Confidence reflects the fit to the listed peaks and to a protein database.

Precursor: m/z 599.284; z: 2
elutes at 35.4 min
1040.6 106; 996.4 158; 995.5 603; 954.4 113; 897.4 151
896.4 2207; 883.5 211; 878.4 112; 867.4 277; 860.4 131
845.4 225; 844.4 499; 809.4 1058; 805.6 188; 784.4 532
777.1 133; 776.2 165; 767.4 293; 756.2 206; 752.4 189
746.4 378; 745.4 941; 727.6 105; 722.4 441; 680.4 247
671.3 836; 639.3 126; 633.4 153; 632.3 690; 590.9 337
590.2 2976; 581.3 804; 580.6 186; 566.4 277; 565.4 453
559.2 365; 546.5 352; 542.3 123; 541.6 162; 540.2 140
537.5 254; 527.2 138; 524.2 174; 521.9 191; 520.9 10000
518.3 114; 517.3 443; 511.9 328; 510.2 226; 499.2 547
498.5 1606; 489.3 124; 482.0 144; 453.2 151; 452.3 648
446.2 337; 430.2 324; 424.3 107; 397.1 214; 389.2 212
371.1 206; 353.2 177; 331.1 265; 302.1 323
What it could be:
1. SDVSSYIDSPK - 99%
Mods: none | Molecular formula: C51H80N12O21 | Monoisotopic mass: 1196.5561 Da | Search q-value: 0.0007 | Neutral mass: 1196.553 Da | Order taken from the database: S1-D2, S9-K11
Fragment ions:
- 590.2: prec-H2O++
- 896.4: y8
- 498.5: y9++
- 809.4: y7
- 995.5: y9
- 722.4: y6
- 559.2: y5
- 446.2: y4
- 302.1: b3
- 867.4: b8
- 331.1: y3
- 389.2: b4
- 371.1: b4-H2O
- 996.4: y9 iso1
- 897.4: y8 iso1

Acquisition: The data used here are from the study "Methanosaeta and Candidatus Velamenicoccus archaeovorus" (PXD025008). The sample: run type: fraction series; organism: Methanosaeta and Candidatus Velamenicoccus archaeovorus (enrichment culture); material: cells; medium: methanogenic medium with limonene as carbon source; extract: 10 000 S pellet (10kS cells); fraction: gel slice 01. The protease here was trypsin. Setup: LTQ Orbitrap Velos, CID. MS2 resolution: low (0.5 m/z tolerance).